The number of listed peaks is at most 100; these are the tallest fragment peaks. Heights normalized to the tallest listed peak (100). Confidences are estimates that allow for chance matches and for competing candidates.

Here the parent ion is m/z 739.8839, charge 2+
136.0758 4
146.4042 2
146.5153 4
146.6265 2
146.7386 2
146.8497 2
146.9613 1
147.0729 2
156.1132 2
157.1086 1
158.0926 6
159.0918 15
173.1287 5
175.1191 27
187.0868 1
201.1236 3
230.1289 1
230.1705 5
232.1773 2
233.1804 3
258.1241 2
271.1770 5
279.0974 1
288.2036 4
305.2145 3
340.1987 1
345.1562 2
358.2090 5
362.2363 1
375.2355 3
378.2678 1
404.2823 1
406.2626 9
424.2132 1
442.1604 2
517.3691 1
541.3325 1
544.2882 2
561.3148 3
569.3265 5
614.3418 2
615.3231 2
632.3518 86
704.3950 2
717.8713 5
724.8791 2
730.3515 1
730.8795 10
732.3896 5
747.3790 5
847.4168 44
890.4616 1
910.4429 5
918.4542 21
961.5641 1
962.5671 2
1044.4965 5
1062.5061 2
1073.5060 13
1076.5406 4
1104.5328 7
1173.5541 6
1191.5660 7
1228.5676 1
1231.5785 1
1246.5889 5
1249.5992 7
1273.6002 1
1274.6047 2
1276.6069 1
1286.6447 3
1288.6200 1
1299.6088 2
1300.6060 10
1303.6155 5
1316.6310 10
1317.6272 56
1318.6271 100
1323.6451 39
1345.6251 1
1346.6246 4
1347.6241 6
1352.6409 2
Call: [+304.2071]-TYYDAWSLR
Reliability: secure, 99%
Molecular formula: C63[13C]7H100N14[15N]2O19 | Monoisotopic mass: 1477.7526 Da | Matched intensity: 52% | Cleavages seen: 8 of 8 | From protein: Annexin A7 (Anxa7, Q07076) | Position in protein: 234-242 | Protein's organism: Mus musculus | Cleavage: one end was not made by the enzyme | Residues the ladder does not order: none
Marked peaks:
  136.08 imm(Y)
  157.11 y1-H2O
  158.09 y1-NH3
  159.09 imm(W)
  173.13 internal SL-CO
  175.12 y1
  201.12 internal SL
  230.13 internal AW-CO
  258.12 internal AW
  271.18 y2-NH3
  279.10 internal YD
  288.20 y2
  305.21 tag ion
  345.16 internal AWS
  358.21 y3-NH3
  375.24 y3
  378.27 a1
  406.26 b1
  442.16 internal YYD
  541.33 a2
  544.29 y4-NH3
  561.31 y4
  569.33 b2
  614.34 y5-H2O
  615.32 y5-NH3
  632.35 y5
  704.40 a3
  730.35 y6-NH3
  730.88 p-H2O++
  732.39 b3
  747.38 y6
  847.42 b4
  890.46 a5
  910.44 y7
  918.45 b5
  1073.51 y8
  1076.54 a6
  1104.53 b6
  1173.55 b7-H2O
  1191.57 b7
  1286.64 b8-H2O

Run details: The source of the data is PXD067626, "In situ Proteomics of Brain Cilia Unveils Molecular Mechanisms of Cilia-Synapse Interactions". Taxon: Mus musculus. Experimental condition: extract: streptavidin-enriched biotinylated proteins; fraction: fraction 7. The proteins underwent trypsin digestion. Fragmented using HCD.